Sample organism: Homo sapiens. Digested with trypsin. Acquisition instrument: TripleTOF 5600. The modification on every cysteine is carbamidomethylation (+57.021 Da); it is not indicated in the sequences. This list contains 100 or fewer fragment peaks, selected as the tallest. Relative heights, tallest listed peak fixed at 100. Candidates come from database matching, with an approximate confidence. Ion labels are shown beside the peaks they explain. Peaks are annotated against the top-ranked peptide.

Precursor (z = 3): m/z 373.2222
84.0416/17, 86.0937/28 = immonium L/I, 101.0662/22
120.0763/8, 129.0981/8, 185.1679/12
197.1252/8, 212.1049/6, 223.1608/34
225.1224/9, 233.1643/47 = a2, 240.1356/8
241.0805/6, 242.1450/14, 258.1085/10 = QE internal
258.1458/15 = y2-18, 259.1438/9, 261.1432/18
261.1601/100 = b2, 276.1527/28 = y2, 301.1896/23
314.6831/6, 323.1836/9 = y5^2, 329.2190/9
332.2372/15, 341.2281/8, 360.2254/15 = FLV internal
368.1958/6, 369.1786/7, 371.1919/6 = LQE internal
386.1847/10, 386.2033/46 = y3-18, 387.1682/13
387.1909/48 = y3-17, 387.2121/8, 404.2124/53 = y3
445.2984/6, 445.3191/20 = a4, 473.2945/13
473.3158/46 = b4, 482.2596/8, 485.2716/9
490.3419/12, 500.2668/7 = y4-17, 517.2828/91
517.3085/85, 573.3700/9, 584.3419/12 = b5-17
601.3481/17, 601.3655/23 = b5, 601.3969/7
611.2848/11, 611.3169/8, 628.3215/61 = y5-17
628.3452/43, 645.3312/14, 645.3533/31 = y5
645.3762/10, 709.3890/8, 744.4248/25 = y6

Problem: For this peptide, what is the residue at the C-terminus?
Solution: It is lysine (K).

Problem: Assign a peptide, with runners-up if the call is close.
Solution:
1. LFLVQLQEK	firm, 99%

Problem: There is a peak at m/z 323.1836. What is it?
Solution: m/z 323.1836 is due to y5^2, that is, the last 5 residues (QLQEK), charge 2+.